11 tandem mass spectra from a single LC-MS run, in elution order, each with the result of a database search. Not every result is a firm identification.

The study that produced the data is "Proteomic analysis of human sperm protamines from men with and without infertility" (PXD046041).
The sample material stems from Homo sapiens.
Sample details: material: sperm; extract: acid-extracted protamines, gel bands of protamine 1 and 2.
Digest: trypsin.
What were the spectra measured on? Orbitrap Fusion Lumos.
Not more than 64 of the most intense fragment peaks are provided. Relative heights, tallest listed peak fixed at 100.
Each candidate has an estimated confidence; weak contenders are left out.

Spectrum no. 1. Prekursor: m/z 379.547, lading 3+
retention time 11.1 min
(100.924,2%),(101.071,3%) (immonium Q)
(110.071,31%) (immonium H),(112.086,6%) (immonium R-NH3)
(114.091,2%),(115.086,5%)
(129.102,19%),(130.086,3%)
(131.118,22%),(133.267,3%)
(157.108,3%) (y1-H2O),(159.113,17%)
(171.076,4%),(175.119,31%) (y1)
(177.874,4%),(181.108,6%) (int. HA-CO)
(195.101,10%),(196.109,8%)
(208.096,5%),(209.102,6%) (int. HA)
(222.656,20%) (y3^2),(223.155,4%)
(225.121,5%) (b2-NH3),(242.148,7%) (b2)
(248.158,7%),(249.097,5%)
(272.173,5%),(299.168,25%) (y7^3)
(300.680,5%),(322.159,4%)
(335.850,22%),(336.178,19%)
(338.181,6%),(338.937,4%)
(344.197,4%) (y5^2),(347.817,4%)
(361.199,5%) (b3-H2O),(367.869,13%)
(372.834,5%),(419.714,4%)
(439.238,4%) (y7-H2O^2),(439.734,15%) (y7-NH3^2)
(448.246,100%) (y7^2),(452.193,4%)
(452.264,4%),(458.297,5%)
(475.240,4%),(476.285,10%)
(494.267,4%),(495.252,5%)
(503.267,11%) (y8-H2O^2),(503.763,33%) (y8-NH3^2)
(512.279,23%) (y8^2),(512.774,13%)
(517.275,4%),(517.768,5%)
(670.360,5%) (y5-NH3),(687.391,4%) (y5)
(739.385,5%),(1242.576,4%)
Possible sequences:
1. LQHANELRR: 99%
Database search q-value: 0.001
Taxon: Homo sapiens

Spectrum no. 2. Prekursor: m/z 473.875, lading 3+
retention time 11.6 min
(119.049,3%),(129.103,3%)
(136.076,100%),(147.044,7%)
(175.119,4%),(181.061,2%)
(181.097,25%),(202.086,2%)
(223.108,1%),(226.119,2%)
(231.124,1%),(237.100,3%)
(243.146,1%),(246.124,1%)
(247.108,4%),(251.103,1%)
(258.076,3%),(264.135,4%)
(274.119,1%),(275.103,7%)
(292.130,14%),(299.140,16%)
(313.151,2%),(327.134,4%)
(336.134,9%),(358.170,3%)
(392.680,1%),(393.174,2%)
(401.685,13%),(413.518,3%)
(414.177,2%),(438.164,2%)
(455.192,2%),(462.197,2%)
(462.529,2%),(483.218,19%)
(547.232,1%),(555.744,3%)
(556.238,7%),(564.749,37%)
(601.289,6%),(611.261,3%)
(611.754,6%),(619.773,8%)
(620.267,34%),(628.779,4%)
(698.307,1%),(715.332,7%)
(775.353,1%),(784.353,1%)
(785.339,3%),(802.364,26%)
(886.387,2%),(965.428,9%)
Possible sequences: unassigned

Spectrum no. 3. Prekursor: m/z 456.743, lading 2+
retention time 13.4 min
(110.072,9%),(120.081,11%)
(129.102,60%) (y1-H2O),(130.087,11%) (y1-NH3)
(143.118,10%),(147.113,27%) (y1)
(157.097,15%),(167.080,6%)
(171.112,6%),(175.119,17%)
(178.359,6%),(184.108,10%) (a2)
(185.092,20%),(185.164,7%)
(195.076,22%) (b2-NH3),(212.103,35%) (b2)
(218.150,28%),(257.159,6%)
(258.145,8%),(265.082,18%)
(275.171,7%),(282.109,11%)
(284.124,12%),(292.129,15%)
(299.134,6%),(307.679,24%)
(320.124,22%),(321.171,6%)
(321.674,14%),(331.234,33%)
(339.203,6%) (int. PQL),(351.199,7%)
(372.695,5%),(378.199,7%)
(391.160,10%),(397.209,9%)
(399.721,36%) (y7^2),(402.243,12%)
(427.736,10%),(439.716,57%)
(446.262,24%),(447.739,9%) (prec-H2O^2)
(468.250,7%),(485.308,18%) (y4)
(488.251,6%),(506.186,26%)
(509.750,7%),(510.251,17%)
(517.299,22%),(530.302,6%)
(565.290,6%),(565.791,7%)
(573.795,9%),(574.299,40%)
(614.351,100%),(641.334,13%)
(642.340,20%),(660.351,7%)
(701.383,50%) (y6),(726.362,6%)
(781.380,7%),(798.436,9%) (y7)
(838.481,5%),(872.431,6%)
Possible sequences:
1. NPTDPQLK: 50%
2. NPTDPLQK: 5%
The peaks leave doubt about the order of one residue pair.

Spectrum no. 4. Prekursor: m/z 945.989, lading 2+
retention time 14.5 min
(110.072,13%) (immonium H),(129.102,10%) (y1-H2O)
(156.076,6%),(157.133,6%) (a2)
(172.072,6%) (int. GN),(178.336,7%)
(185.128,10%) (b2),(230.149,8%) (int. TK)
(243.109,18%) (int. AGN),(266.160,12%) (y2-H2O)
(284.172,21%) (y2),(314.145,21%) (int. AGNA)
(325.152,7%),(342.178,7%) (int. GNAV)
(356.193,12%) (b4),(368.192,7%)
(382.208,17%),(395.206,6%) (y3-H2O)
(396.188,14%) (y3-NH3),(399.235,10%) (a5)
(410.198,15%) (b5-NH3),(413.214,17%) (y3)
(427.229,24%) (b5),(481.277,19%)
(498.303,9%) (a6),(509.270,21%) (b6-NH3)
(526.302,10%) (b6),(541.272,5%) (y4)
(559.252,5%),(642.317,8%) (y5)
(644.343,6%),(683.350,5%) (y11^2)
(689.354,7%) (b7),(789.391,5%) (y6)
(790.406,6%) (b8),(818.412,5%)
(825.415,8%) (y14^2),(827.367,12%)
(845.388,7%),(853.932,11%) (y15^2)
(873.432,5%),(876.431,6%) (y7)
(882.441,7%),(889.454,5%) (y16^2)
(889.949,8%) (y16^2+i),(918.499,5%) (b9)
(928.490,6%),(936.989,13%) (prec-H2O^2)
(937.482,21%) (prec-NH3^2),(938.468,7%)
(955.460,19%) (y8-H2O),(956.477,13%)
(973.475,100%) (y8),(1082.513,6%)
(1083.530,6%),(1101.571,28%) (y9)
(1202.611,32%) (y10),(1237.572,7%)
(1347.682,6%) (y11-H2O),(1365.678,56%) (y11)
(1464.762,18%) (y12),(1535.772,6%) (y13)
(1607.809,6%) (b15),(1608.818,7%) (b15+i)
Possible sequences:
1. LAGNAVYTKPSFTQEHK: 99%
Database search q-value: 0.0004

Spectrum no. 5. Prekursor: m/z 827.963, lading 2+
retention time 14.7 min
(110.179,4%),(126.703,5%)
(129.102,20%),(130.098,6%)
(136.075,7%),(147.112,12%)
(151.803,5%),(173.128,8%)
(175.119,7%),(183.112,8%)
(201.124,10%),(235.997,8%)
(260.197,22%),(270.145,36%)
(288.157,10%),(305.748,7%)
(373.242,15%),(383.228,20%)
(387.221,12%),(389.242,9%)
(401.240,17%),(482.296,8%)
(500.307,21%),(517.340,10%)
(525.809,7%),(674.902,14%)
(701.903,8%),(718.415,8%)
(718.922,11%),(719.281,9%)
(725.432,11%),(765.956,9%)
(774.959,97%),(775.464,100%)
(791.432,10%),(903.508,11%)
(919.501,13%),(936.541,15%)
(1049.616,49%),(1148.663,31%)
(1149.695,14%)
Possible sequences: unassigned

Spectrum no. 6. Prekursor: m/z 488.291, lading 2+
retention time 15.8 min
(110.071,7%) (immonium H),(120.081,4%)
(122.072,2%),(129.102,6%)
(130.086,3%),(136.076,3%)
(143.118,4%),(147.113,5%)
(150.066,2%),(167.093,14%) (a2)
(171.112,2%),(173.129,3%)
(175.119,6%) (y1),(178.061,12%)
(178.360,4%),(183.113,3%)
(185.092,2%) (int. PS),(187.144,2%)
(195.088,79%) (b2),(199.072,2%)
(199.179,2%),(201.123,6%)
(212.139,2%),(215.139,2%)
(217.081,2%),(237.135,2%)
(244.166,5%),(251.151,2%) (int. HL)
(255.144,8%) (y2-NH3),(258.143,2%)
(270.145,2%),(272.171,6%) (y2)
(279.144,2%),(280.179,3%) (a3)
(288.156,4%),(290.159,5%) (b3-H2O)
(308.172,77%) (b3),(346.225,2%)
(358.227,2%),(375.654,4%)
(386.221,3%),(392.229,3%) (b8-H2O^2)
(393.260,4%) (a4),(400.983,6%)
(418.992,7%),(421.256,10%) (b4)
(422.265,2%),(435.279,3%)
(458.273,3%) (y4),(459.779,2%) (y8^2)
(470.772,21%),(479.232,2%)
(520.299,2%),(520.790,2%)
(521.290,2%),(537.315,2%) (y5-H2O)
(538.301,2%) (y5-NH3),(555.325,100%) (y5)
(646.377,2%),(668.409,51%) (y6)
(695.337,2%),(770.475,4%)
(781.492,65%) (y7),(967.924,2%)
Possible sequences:
1. GHLLPSVPR: 99%
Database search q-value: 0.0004
Taxon: Homo sapiens

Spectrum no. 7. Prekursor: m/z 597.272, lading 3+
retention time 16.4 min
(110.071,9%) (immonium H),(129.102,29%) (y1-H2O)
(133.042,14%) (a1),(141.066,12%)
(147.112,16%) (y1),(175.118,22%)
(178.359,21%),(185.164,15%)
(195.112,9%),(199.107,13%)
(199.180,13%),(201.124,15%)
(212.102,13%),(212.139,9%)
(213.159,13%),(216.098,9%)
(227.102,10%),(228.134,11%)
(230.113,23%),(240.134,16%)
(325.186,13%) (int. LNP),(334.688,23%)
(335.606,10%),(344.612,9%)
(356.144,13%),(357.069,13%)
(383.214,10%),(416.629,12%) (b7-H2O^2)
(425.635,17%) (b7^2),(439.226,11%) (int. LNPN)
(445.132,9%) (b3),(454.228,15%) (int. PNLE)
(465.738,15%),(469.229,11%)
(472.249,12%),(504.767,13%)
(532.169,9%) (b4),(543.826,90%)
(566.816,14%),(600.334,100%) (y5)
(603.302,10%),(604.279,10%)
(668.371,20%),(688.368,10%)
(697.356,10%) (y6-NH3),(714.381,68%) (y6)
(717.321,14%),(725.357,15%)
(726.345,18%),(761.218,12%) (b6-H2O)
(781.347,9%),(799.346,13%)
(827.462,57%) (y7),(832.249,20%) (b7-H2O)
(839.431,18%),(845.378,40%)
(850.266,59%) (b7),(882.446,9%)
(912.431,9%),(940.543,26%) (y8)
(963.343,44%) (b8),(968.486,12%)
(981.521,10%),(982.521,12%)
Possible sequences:
1. C[Carbamidomethyl]HM[Oxidation]SC[Carbamidomethyl]SALLNPNLEK: 99%
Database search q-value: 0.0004
Taxon: Homo sapiens

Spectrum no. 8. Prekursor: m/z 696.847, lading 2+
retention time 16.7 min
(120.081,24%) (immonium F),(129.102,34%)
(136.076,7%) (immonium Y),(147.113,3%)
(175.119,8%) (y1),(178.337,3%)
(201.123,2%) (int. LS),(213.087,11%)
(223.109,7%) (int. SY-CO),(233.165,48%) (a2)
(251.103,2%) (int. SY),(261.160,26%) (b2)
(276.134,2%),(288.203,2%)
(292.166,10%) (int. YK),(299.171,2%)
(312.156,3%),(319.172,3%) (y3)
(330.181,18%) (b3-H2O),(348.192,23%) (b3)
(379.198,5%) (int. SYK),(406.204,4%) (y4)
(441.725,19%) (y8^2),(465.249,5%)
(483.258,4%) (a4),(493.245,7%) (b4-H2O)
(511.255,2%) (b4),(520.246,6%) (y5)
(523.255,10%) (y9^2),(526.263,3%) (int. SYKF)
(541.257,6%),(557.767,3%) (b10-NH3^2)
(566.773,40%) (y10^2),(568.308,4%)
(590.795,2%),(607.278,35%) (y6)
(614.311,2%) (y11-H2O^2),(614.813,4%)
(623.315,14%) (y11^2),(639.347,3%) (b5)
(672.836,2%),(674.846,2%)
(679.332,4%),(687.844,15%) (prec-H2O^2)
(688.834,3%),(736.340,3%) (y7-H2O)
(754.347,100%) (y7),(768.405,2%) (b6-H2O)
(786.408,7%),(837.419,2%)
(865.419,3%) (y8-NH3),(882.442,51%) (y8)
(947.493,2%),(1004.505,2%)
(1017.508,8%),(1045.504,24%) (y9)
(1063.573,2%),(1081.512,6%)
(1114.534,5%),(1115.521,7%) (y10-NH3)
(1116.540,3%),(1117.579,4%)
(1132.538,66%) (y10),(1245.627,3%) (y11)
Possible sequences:
1. FLSYKFSNSGSR: 99%
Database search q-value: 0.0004
Taxon: Homo sapiens

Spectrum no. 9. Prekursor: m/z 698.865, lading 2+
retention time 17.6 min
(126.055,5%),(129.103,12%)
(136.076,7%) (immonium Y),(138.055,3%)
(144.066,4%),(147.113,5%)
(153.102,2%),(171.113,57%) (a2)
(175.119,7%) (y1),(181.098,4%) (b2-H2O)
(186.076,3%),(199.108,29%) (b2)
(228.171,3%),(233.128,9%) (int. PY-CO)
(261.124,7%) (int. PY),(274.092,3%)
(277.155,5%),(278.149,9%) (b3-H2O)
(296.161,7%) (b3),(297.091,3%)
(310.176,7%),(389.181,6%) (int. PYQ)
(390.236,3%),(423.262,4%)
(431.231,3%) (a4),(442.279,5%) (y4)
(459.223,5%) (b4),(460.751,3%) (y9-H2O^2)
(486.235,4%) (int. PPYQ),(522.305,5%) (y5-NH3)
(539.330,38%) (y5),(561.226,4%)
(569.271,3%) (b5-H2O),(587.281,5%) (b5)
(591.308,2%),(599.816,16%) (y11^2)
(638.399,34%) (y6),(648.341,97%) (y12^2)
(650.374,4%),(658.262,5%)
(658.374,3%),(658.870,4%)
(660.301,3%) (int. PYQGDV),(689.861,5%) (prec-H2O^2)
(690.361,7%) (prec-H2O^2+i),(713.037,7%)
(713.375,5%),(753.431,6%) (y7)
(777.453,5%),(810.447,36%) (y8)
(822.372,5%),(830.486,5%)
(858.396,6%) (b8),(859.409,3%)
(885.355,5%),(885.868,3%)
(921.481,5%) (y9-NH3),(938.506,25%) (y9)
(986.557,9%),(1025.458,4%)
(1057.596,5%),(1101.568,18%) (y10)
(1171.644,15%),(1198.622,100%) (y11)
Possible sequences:
1. TPPYQGDVPPGIR: 99%
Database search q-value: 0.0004
Taxon: Homo sapiens

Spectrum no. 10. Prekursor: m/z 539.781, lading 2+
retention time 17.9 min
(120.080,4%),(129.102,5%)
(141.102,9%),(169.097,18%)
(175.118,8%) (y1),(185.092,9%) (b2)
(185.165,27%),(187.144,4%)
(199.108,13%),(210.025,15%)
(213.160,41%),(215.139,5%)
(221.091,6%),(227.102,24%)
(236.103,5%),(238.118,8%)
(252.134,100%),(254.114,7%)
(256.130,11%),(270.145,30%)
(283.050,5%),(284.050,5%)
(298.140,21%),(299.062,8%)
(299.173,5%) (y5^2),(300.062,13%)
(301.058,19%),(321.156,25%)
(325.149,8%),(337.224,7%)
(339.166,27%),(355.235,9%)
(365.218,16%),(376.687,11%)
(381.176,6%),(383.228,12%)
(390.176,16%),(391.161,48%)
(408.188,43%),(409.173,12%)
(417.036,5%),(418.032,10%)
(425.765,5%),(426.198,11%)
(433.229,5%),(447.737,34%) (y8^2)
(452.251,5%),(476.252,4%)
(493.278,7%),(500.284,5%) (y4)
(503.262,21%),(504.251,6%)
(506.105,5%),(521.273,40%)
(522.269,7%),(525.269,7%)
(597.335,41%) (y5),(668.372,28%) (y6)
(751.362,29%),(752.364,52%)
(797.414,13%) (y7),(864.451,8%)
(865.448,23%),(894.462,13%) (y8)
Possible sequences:
1. [Acetyl]-AAPEAPPLDR: 90%
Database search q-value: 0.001
Taxon: Homo sapiens

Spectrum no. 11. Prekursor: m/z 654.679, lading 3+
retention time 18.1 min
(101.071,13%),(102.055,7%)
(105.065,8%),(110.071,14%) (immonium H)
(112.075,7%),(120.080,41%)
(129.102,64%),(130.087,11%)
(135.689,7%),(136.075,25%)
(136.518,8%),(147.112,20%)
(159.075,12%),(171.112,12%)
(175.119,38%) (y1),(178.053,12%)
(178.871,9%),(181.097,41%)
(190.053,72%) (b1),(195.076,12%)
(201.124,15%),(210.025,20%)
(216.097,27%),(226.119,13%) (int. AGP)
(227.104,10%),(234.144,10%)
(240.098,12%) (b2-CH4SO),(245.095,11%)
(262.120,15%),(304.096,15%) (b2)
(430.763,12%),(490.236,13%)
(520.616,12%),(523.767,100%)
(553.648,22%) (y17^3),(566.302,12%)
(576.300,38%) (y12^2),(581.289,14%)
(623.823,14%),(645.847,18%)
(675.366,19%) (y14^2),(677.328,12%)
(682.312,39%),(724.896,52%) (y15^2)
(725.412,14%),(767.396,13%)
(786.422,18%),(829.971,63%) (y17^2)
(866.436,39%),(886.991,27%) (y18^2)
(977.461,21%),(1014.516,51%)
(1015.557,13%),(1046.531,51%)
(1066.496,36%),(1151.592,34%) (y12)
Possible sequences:
1. [Acetyl]-M[Oxidation]NPIVVVHGGGAGPISKDR: 90%
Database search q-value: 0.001
Taxon: Homo sapiens